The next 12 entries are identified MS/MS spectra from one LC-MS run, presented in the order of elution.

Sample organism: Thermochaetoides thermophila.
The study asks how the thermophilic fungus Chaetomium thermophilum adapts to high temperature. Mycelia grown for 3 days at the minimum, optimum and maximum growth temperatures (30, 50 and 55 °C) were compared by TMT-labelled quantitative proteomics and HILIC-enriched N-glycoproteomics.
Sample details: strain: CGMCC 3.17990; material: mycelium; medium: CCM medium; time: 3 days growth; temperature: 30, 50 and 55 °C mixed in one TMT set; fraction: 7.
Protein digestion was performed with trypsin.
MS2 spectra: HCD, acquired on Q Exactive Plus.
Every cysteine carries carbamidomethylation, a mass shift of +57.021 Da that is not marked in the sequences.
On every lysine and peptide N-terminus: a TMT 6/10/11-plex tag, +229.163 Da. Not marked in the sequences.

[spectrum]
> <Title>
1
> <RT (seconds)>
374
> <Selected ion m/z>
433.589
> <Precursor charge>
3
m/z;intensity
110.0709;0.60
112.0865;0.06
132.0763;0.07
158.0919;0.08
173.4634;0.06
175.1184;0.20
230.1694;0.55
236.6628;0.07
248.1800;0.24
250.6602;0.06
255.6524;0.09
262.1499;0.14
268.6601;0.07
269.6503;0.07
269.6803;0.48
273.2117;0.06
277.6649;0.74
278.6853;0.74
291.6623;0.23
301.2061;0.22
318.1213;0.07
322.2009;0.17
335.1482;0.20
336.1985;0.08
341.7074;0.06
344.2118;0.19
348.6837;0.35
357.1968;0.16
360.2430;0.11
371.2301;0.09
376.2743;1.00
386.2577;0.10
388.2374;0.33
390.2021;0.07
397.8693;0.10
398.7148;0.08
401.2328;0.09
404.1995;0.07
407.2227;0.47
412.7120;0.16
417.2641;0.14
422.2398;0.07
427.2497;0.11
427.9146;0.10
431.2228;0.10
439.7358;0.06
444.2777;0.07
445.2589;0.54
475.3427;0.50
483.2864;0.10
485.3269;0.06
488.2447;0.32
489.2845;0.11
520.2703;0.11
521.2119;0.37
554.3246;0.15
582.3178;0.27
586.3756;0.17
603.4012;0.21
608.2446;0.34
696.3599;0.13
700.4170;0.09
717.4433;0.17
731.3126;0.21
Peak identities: 110.0709 is imm H, 230.1694 is cleaved tag, 291.6623 is b(3)++, 344.2118 is b(1), 348.6837 is b(4)++, 376.2743 is y(1), 404.1995 is b(5)-NH3++, 412.7120 is b(5)++, 417.2641 is a(2), 427.2497 is b(2)-H2O, 427.9146 is precursor-NH3+++, 445.2589 is b(2), 475.3427 is y(2), 554.3246 is a(3), 582.3178 is b(3), 586.3756 is y(3)-NH3, 603.4012 is y(3), 696.3599 is b(4), 700.4170 is y(4)-NH3, 717.4433 is y(4)
Sequence: NTHNQVK [0.99]

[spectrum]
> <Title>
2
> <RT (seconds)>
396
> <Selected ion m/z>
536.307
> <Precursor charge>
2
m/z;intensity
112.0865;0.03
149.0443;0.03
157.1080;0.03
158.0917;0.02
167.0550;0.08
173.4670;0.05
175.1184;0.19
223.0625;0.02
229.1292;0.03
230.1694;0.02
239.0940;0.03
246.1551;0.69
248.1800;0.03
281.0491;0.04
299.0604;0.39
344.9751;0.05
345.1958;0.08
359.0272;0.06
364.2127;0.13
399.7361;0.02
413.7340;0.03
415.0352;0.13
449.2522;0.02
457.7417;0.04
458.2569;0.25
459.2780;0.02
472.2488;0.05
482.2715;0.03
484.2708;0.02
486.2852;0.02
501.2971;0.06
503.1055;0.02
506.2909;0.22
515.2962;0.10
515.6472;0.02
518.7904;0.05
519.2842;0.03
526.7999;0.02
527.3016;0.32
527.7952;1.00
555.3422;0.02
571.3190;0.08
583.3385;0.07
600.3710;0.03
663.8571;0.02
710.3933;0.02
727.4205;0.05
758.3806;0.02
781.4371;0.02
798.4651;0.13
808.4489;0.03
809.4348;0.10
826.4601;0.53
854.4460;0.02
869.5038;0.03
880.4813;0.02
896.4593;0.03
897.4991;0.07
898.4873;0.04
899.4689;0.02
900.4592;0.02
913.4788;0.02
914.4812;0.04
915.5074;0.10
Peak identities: 112.0865 is imm R-NH3, 157.1080 is y(1)-H2O, 158.0917 is y(1)-NH3, 175.1184 is y(1), 229.1292 is y(2)-NH3, 230.1694 is cleaved tag, 246.1551 is y(2), 345.1958 is b(1), 364.2127 is y(6)++, 413.7340 is b(5)++, 449.2522 is b(6)++, 472.2488 is y(4), 482.2715 is internal RVPE, 484.2708 is b(2)-NH3, 501.2971 is b(2), 527.3016 is precursor-H2O++, 527.7952 is precursor-NH3++, 571.3190 is y(5), 583.3385 is b(3)-NH3, 600.3710 is b(3), 710.3933 is y(6)-NH3, 727.4205 is y(6), 798.4651 is a(5), 808.4489 is b(5)-H2O, 809.4348 is b(5)-NH3, 826.4601 is b(5), 869.5038 is a(6), 897.4991 is b(6)
Sequence: DRVPEAR [0.95]

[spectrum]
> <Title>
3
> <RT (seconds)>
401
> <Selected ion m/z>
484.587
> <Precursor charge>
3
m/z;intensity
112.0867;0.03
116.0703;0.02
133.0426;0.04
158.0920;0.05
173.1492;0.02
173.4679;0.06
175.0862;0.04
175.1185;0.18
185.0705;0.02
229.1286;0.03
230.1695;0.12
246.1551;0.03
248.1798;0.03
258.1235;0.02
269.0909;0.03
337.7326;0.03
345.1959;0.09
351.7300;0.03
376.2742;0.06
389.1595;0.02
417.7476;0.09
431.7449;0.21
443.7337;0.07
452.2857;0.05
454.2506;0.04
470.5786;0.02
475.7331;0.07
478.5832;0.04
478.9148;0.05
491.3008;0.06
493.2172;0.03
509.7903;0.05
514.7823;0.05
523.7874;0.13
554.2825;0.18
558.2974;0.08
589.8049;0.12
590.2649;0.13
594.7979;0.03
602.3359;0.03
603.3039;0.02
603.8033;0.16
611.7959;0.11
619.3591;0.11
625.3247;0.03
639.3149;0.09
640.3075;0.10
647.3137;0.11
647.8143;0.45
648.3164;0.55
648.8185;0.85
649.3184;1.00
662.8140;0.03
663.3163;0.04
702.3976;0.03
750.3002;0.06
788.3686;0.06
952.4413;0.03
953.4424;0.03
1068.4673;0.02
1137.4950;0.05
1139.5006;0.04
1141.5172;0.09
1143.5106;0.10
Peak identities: 112.0867 is imm R-NH3, 133.0426 is imm C(cam), 158.0920 is y(1)-NH3, 175.1185 is y(1), 229.1286 is y(2)-NH3, 230.1695 is cleaved tag, 246.1551 is y(2), 345.1959 is b(1), 351.7300 is b(2)++, 389.1595 is y(3)-NH3, 431.7449 is b(3)++, 478.5832 is precursor-H2O+++, 478.9148 is precursor-NH3+++, 493.2172 is y(4), 514.7823 is b(5)-H2O++, 523.7874 is b(5)++, 554.2825 is y(7)++, 590.2649 is y(5), 594.7979 is b(6)-H2O++, 603.8033 is b(6)++, 639.3149 is b(7)++, 750.3002 is y(6)
Sequence: DKCPSCAR [0.99]

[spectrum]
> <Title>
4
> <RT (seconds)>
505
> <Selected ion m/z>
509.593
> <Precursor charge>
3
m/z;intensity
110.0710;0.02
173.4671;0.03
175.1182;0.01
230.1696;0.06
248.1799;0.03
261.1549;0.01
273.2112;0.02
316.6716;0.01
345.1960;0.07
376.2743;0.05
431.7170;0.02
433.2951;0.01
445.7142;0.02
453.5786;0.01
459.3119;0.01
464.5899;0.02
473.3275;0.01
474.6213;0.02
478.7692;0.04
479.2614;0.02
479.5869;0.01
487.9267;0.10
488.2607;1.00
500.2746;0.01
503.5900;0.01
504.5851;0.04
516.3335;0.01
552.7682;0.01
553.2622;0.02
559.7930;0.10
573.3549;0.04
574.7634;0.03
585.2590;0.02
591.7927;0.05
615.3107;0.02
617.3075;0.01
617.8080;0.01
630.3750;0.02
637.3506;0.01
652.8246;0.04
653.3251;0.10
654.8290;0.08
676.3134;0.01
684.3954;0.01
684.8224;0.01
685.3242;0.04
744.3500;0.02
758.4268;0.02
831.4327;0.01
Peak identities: 230.1696 is cleaved tag, 316.6716 is b(3)++, 345.1960 is b(1), 376.2743 is y(1), 445.7142 is b(5)++, 459.3119 is y(2)-CH4SO, 488.2607 is precursor-CH4SO+++, 503.5900 is precursor-H2O+++, 516.3335 is y(3)-CH4SO, 559.7930 is y(8)-CH4SO++, 573.3549 is y(4)-CH4SO, 591.7927 is y(8)++, 615.3107 is b(3)-NH3, 637.3506 is y(4), 744.3500 is b(4)-NH3, 831.4327 is y(6)-CH4SO
Sequence: DMREEGGM(ox)K [0.90]

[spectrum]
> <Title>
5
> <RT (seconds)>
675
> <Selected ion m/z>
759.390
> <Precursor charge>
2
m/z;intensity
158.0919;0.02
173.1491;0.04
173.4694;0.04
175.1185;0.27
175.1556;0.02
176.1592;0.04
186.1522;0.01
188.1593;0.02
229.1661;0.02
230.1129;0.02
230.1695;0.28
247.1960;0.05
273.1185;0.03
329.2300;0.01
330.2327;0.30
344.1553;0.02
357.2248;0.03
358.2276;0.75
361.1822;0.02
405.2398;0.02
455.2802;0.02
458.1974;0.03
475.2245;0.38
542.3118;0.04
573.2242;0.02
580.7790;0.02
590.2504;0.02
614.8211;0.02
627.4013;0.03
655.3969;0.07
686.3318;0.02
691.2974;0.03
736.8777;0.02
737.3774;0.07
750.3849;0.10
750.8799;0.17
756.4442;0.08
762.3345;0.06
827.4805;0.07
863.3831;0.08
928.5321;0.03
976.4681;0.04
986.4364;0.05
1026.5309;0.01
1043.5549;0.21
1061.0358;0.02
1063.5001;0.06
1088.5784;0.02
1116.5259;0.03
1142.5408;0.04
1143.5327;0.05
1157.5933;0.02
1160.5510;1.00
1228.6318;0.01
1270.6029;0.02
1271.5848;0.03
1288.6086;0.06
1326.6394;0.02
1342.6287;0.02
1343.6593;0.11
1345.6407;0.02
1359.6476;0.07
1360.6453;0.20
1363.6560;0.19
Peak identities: 158.0919 is y(1)-NH3, 175.1185 is y(1), 230.1695 is cleaved tag, 273.1185 is y(2)-NH3, 330.2327 is a(1), 344.1553 is y(3)-NH3, 358.2276 is b(1), 361.1822 is y(3), 455.2802 is b(2), 458.1974 is y(4)-NH3, 475.2245 is y(4), 542.3118 is b(3), 573.2242 is y(5)-NH3, 580.7790 is y(11)++, 590.2504 is y(5), 627.4013 is a(4), 655.3969 is b(4), 691.2974 is y(6), 750.3849 is precursor-H2O++, 750.8799 is precursor-NH3++, 756.4442 is b(5), 762.3345 is y(7), 827.4805 is b(6), 863.3831 is y(8), 928.5321 is b(7), 976.4681 is y(9), 1026.5309 is b(8)-NH3, 1043.5549 is b(8), 1063.5001 is y(10), 1142.5408 is y(11)-H2O, 1143.5327 is y(11)-NH3, 1157.5933 is b(9), 1160.5510 is y(11), 1228.6318 is b(10), 1326.6394 is b(11)-NH3, 1343.6593 is b(11)
Sequence: QPSLTATDNADR [0.99]

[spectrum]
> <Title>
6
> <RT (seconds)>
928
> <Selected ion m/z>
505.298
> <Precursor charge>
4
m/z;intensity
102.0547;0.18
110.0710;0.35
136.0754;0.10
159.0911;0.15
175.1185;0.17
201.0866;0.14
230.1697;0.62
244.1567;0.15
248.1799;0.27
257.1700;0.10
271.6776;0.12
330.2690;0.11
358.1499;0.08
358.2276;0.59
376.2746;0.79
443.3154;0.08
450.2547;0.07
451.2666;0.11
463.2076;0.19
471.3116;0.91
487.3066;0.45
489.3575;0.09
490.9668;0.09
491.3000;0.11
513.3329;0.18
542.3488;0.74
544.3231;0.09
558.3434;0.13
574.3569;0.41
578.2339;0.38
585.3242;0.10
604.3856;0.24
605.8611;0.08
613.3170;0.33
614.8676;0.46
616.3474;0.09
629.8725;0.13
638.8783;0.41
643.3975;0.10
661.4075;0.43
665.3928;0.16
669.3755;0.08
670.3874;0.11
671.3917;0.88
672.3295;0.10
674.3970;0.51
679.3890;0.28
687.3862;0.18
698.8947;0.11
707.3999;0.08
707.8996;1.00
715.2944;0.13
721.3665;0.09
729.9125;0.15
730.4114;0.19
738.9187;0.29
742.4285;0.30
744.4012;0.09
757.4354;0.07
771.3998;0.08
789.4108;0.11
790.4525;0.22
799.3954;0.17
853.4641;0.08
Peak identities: 102.0547 is imm E, 201.0866 is internal AE, 230.1697 is cleaved tag, 244.1567 is y(2)-H2O++, 358.2276 is b(1), 376.2746 is y(1), 443.3154 is a(2), 471.3116 is b(2), 487.3066 is y(2)-H2O, 542.3488 is b(3), 558.3434 is internal AEK, 574.3569 is y(6)++, 604.3856 is y(3), 605.8611 is b(7)-H2O++, 614.8676 is b(7)++, 616.3474 is internal EKE, 629.8725 is y(7)-H2O++, 638.8783 is y(7)++, 643.3975 is y(4)-H2O, 661.4075 is y(4), 665.3928 is y(8)-H2O++, 670.3874 is b(8)-H2O++, 671.3917 is b(4), 674.3970 is y(8)++, 679.3890 is b(8)++, 687.3862 is internal EAEK, 698.8947 is b(9)-H2O++, 707.8996 is b(9)++, 729.9125 is y(9)-H2O++, 730.4114 is y(9)-NH3++, 738.9187 is y(9)++, 742.4285 is b(5), 757.4354 is b(10)++, 790.4525 is y(5), 853.4641 is b(6)-H2O
Sequence: QLAEAEKEGVEK [0.99]

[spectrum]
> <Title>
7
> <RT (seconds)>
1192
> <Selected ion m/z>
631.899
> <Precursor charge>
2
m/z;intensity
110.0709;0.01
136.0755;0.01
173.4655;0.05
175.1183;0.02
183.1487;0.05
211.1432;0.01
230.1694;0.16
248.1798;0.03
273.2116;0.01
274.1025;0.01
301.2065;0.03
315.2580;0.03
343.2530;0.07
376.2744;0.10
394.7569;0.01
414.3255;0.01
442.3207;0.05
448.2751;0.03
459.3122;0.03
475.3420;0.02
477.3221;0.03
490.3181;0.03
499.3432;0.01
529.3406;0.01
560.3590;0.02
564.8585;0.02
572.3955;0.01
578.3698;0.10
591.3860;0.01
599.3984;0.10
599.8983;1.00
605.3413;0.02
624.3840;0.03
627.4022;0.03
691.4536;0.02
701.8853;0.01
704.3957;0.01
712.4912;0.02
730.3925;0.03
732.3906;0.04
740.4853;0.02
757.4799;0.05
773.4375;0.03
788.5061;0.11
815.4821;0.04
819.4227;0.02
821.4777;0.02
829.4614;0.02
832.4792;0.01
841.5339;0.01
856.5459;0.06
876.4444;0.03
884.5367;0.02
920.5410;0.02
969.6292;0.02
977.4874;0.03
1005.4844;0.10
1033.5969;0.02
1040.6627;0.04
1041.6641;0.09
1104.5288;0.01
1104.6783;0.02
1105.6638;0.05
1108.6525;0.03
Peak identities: 230.1694 is cleaved tag, 315.2580 is a(1), 343.2530 is b(1), 376.2744 is y(1), 414.3255 is a(2), 442.3207 is b(2), 459.3122 is y(2)-CH4SO, 499.3432 is b(3), 572.3955 is y(3)-CH4SO, 599.8983 is precursor-CH4SO++, 627.4022 is b(4), 712.4912 is a(5), 740.4853 is b(5), 757.4799 is y(5)-CH4SO, 821.4777 is y(5), 856.5459 is y(6)-CH4SO, 920.5410 is y(6)
Sequence: LVGQLM(ox)K [0.90]
Probable second peptide in the scan: GMNTVSGEVPITTK (3+), giving 477.3221 is y(2), 578.3698 is y(3), 691.4536 is y(4), 732.3906 is b(5), 788.5061 is y(5), 819.4227 is b(6), 876.4444 is b(7), 1005.4844 is b(8)

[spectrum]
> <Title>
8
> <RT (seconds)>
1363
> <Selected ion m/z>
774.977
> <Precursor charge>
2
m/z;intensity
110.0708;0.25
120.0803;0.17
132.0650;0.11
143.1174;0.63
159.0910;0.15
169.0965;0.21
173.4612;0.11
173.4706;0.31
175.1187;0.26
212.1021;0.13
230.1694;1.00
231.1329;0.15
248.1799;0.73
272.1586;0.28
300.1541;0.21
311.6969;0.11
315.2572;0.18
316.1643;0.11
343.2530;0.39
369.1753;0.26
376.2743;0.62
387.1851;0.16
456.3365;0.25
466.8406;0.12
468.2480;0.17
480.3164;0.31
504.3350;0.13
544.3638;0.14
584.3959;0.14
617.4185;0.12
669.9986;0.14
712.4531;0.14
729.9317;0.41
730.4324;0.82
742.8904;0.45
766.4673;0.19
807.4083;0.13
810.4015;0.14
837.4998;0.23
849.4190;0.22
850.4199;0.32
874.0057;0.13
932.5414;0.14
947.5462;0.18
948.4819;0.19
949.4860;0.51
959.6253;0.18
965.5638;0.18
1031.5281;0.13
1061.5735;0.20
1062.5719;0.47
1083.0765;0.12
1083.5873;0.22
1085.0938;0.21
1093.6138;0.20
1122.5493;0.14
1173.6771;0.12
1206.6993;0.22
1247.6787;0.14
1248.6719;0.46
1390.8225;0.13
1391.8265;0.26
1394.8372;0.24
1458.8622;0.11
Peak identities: 230.1694 is cleaved tag, 315.2572 is a(1), 343.2530 is b(1), 376.2743 is y(1), 456.3365 is b(2), 504.3350 is y(2), 584.3959 is b(3), 617.4185 is y(3), 712.4531 is b(4), 766.4673 is precursor-NH3++, 837.4998 is y(5), 932.5414 is b(6), 965.5638 is y(6), 1093.6138 is y(7), 1173.6771 is b(8), 1206.6993 is y(8)
Sequence: LIQQGYLQK [0.99]

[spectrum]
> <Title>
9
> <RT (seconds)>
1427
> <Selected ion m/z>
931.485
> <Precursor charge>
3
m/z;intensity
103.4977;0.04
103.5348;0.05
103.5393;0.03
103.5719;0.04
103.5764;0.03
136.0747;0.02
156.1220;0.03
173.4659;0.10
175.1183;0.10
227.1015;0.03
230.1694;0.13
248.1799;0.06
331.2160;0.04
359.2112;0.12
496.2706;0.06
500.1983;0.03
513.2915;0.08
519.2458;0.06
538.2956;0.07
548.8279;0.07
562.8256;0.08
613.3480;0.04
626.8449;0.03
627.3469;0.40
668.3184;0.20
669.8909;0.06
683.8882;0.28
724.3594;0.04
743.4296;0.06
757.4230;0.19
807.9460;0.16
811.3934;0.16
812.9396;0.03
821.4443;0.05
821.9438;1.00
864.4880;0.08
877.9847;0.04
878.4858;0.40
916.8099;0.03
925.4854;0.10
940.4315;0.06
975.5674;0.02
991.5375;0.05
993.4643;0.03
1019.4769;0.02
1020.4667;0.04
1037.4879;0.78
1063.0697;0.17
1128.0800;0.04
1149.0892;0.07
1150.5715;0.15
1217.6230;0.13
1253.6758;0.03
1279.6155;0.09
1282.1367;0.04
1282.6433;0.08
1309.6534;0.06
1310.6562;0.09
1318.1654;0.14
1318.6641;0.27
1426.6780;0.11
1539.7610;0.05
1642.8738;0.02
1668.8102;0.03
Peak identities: 136.0747 is imm Y, 175.1183 is y(1), 227.1015 is internal PE, 230.1694 is cleaved tag, 331.2160 is a(1), 359.2112 is b(1), 496.2706 is b(2), 500.1983 is internal PESGE, 513.2915 is b(5)++, 519.2458 is y(9)++, 538.2956 is y(4), 562.8256 is b(6)++, 627.3469 is b(7)++, 668.3184 is b(4), 683.8882 is b(8)++, 724.3594 is y(6), 757.4230 is b(9)++, 811.3934 is y(7), 812.9396 is b(10)-H2O++, 821.9438 is b(10)++, 878.4858 is b(11)++, 925.4854 is precursor-H2O+++, 940.4315 is y(8), 991.5375 is b(13)++, 1019.4769 is y(9)-H2O, 1020.4667 is y(9)-NH3, 1037.4879 is y(9), 1063.0697 is y(16)++, 1128.0800 is b(16)++, 1149.0892 is y(18)++, 1150.5715 is y(10), 1217.6230 is y(19)++, 1253.6758 is b(7), 1279.6155 is y(11), 1426.6780 is y(12), 1539.7610 is y(13), 1642.8738 is b(10), 1668.8102 is y(14)
Sequence: EHGDKVEIFEIPESGEYTVR [0.99]

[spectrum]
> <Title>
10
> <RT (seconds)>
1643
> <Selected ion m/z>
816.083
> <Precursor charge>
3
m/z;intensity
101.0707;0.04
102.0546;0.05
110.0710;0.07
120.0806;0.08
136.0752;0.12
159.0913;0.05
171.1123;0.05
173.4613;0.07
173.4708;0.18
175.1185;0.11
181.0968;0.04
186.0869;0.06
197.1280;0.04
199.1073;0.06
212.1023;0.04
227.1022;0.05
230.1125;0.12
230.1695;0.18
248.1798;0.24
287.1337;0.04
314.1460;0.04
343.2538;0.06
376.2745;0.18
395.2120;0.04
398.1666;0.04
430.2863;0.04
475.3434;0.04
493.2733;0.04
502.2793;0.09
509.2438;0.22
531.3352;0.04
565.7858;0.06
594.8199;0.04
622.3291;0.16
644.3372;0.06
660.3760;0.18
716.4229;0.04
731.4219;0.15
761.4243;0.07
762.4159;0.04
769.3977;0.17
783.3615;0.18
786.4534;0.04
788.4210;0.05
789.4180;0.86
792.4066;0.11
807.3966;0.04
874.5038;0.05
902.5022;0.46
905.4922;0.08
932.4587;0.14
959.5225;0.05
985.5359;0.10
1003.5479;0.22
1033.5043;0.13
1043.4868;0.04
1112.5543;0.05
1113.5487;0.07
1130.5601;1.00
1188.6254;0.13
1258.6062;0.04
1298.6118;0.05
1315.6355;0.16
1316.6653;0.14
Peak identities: 101.0707 is imm Q, 102.0546 is imm E, 120.0806 is imm F, 136.0752 is imm Y, 171.1123 is internal IG, 175.1185 is y(1), 181.0968 is internal PT-H2O, 186.0869 is internal QG, 199.1073 is internal PT, 212.1023 is internal TQ-H2O, 230.1125 is internal TQ, 230.1695 is cleaved tag, 287.1337 is internal TQG, 314.1460 is internal QGQ, 343.2538 is b(1), 430.2863 is b(2), 509.2438 is y(4), 531.3352 is b(3), 565.7858 is y(9)++, 622.3291 is y(5), 660.3760 is b(4), 761.4243 is a(5), 769.3977 is y(6), 789.4180 is b(5), 874.5038 is a(6), 902.5022 is b(6), 932.4587 is y(7), 985.5359 is b(7)-H2O, 1003.5479 is b(7), 1033.5043 is y(8), 1043.4868 is y(18)-H2O++, 1112.5543 is y(9)-H2O, 1113.5487 is y(9)-H2O 13C, 1130.5601 is y(9), 1188.6254 is b(9), 1258.6062 is y(10), 1298.6118 is y(11)-NH3, 1315.6355 is y(11)
Sequence: LSTEEITQGQPTYFIGYNR [0.99]

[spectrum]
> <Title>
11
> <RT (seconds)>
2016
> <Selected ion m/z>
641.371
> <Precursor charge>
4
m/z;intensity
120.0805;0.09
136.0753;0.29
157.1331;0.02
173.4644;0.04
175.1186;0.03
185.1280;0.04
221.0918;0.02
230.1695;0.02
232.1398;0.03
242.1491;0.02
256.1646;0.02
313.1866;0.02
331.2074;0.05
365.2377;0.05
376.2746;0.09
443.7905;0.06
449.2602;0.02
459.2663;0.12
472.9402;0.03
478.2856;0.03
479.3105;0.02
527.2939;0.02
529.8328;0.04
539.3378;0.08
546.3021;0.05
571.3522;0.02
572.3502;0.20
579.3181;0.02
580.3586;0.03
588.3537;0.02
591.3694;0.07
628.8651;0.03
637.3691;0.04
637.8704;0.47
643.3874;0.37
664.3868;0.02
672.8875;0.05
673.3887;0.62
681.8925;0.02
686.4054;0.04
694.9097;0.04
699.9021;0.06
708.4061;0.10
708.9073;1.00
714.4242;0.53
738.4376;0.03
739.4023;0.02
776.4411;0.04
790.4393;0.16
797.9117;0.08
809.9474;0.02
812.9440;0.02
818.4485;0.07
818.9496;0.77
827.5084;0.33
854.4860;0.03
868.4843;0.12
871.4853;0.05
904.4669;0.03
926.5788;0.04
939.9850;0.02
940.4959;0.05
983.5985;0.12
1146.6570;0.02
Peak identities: 136.0753 is imm Y, 157.1331 is internal LA-CO, 175.1186 is y(1), 185.1280 is internal LA, 221.0918 is internal YG, 230.1695 is cleaved tag, 232.1398 is y(2), 242.1491 is internal IQ, 256.1646 is internal LAA, 313.1866 is internal AIQ, 331.2074 is y(3), 443.7905 is b(4)++, 459.2663 is y(4), 479.3105 is b(5)++, 529.8328 is b(6)++, 571.3522 is b(7)-H2O++, 572.3502 is y(5), 580.3586 is b(7)++, 628.8651 is b(8)-H2O++, 637.8704 is b(8)++, 643.3874 is y(6), 664.3868 is b(9)-H2O++, 673.3887 is b(9)++, 699.9021 is b(10)-H2O++, 708.9073 is b(10)++, 714.4242 is y(7), 790.4393 is b(11)++, 809.9474 is b(12)-H2O++, 818.9496 is b(12)++, 827.5084 is y(8), 868.4843 is b(13)++, 926.5788 is y(9), 983.5985 is y(10), 1146.6570 is y(11)
Sequence: KLADATTDAAYGVLAAIQVGR [0.99]

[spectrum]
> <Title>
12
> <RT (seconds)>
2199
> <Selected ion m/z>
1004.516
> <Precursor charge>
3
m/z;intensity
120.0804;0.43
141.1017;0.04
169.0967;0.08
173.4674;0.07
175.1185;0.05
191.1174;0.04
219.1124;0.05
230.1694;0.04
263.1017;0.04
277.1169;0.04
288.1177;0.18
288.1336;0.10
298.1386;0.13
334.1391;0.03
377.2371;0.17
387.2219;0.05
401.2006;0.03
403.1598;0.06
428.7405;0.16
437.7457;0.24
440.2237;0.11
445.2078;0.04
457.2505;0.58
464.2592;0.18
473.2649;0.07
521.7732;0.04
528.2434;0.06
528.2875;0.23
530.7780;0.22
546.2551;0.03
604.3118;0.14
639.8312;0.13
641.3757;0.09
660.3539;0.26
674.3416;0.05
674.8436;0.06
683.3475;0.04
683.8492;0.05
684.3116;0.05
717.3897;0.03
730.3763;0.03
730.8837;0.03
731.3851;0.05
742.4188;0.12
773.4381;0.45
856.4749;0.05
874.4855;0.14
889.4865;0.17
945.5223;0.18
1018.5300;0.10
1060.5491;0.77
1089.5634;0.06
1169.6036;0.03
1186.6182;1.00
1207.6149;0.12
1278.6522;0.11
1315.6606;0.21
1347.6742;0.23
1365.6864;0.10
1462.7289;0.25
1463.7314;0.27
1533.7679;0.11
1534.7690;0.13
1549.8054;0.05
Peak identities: 120.0804 is imm F, 141.1017 is internal PA-CO, 169.0967 is internal PA, 175.1185 is y(1), 191.1174 is internal FA-CO, 219.1124 is internal FA, 230.1694 is cleaved tag, 263.1017 is internal DF, 277.1169 is internal FE, 288.1177 is internal TAD, 298.1386 is internal EPA, 334.1391 is internal ADF, 377.2371 is b(1), 401.2006 is internal GEIT, 440.2237 is y(4)-NH3, 445.2078 is internal AFEP, 457.2505 is y(4), 528.2875 is y(5), 546.2551 is internal PAEFT, 641.3757 is y(6), 660.3539 is b(4), 742.4188 is y(7), 773.4381 is b(5), 856.4749 is b(6)-H2O, 874.4855 is b(6), 889.4865 is y(8), 945.5223 is b(7), 1018.5300 is y(9), 1060.5491 is b(8), 1089.5634 is y(10), 1186.6182 is y(11), 1207.6149 is b(9), 1278.6522 is b(10), 1315.6606 is y(12), 1347.6742 is b(11)-H2O, 1365.6864 is b(11), 1462.7289 is y(13), 1463.7314 is y(13) 13C, 1533.7679 is y(14), 1534.7690 is y(14) 13C, 1549.8054 is b(13)
Sequence: FPGEITADFASLAFEPAEFTLAPGQR [0.99]